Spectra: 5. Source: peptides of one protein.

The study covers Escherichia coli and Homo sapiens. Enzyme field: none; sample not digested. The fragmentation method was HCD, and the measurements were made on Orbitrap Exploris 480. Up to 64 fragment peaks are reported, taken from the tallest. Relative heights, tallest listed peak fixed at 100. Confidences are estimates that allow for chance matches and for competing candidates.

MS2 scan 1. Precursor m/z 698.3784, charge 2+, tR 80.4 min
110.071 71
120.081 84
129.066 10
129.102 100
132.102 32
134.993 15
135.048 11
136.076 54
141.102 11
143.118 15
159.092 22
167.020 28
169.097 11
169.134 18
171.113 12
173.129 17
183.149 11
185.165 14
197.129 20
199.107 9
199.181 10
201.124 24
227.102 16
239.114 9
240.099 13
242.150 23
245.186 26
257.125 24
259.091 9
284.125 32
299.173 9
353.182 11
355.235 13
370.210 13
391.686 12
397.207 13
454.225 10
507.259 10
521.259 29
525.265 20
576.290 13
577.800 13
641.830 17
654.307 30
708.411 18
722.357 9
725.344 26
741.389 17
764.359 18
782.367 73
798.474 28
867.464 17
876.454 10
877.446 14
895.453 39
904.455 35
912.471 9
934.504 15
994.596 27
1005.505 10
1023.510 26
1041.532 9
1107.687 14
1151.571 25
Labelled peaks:
132.10 y1
141.10 a2
169.10 b2
242.15 internal LGA
245.19 y2
284.13 b3
299.17 internal GLQ
355.24 y3-H2O
370.21 internal LQQ
397.21 b4
454.23 b5
507.26 b6-H2O
525.27 b6
654.31 b7
725.34 b8
764.36 b9-H2O
782.37 b9
877.45 b10-H2O
895.45 b10
1005.51 b11-H2O
1023.51 b11
1151.57 b12
Proposed sequence: PADLGAEAGLQQLL (confidence 0.99)

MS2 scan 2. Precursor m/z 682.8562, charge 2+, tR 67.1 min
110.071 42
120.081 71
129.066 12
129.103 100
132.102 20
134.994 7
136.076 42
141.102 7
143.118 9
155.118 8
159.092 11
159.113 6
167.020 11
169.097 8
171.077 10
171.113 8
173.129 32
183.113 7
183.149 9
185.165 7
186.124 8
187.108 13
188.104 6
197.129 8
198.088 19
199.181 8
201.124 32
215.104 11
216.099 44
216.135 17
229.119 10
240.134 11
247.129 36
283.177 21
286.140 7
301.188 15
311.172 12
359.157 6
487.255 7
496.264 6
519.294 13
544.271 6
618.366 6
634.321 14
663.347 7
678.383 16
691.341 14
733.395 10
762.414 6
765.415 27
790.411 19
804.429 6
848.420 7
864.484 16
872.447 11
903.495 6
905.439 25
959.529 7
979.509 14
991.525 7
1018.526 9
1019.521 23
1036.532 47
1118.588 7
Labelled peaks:
120.08 immonium F
129.07 b2
132.10 y1
188.10 a3
198.09 b3-H2O
216.10 b3
229.12 y2-H2O
247.13 y2
286.14 internal LGD
311.17 b4-H2O
359.16 internal GDVS
678.38 y6
765.42 y7
864.48 y8
872.45 b10
979.51 y9
991.53 a11
1018.53 y10-H2O
1019.52 b11
1036.53 y10
1118.59 b12
Proposed sequence: AGSLGDVSKGFVDL (confidence 0.99)

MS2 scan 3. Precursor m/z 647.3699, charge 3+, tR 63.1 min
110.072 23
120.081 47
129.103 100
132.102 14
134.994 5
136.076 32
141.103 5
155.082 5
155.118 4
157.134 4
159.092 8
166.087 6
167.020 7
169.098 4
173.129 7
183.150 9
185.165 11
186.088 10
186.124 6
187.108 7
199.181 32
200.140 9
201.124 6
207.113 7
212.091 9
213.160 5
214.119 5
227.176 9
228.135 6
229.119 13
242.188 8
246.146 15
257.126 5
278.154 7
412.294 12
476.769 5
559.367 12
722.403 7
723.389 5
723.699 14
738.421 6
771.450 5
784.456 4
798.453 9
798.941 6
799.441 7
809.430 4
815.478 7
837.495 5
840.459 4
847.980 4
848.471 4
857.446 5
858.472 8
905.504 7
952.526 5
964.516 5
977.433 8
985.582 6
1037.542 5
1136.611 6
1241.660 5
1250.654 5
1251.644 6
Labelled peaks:
120.08 immonium F
132.10 y1
185.17 a2
213.16 b2
228.14 y2-H2O
229.12 y2-NH3
246.15 y2
412.29 b4
559.37 b5
771.45 b7
798.45 b15++
815.48 y7
840.46 b8-H2O
847.98 b16++
858.47 b8
985.58 y9
Proposed sequence: VLKAFPDSPGLNRTVVNI (confidence 0.99)

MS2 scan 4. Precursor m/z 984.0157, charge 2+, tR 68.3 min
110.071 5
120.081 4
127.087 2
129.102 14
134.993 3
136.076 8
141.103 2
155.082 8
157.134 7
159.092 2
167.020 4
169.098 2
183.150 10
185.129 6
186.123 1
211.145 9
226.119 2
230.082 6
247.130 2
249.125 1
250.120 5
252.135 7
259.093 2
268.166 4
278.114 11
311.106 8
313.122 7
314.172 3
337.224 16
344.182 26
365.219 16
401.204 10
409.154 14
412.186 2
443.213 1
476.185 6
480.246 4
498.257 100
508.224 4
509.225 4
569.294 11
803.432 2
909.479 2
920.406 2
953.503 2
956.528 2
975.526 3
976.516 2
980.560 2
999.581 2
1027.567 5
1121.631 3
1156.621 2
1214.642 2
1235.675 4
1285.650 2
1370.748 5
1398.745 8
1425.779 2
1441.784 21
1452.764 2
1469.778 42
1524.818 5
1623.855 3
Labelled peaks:
127.09 internal PG-CO
136.08 immonium Y
141.10 internal AP-CO
155.08 internal PG
157.13 a2
169.10 internal AP
183.15 internal PL-CO
185.13 b2
211.15 internal PL
226.12 internal APG
247.13 y2
250.12 internal NY-CO
252.14 internal PGP
259.09 internal EE
268.17 internal GPL
278.11 internal NY
314.17 b3
344.18 y3
365.22 internal PGPL
401.20 y4
443.21 b4
480.25 y5-H2O
498.26 y5
569.29 y6
803.43 b15-H2O++
909.48 b8
1121.63 b10
1235.68 b11
1370.75 a12
1398.75 b12
1441.78 a13
1452.76 b13-NH3
1469.78 b13
1524.82 y14
1623.86 b15
Proposed sequence: ALEEPNVRVLNYAPGPLD (confidence 0.99)

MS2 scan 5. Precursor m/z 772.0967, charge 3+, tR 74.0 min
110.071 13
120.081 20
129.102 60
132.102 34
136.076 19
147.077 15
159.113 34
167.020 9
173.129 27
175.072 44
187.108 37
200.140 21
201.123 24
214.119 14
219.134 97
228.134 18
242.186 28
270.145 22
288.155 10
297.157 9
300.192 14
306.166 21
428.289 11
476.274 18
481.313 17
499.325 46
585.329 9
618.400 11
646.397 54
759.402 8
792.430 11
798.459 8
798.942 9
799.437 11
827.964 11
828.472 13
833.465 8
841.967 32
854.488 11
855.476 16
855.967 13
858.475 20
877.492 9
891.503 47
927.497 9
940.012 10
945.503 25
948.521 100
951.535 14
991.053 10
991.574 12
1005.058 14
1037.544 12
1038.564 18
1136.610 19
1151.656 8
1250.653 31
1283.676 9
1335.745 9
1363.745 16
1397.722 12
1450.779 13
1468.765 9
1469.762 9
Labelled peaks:
120.08 immonium F
132.10 y1
147.08 internal SS-CO
159.11 a2
175.07 internal SS
187.11 b2
200.14 internal KA
201.12 y2-H2O
214.12 internal VN
219.13 y2
228.13 internal LN
242.19 internal LK
288.16 y3-H2O
300.19 b3
306.17 y3
428.29 b4
481.31 b5-H2O
499.33 b5
618.40 a6
646.40 b6
792.43 b15++
841.97 b16++
858.48 b8
891.50 b17++
927.50 b9-H2O
940.01 b18-NH3++
945.50 b9
948.52 b18++
1005.06 b19++
Proposed sequence: SVLKAFPDSPGLNRTVVNISSL (confidence 0.99)

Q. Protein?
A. Sepiapterin reductase (SPR, P35270, Homo sapiens).

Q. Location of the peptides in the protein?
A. PADLGAEAGLQQLL (67-80), AGSLGDVSKGFVDL (101-114), SVLKAFPDSPGLNRTVVNISSL (137-158), VLKAFPDSPGLNRTVVNI (138-155), ALEEPNVRVLNYAPGPLD (185-202).

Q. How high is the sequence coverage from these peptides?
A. The coverage comes to 68 of 261 residues, or 26%.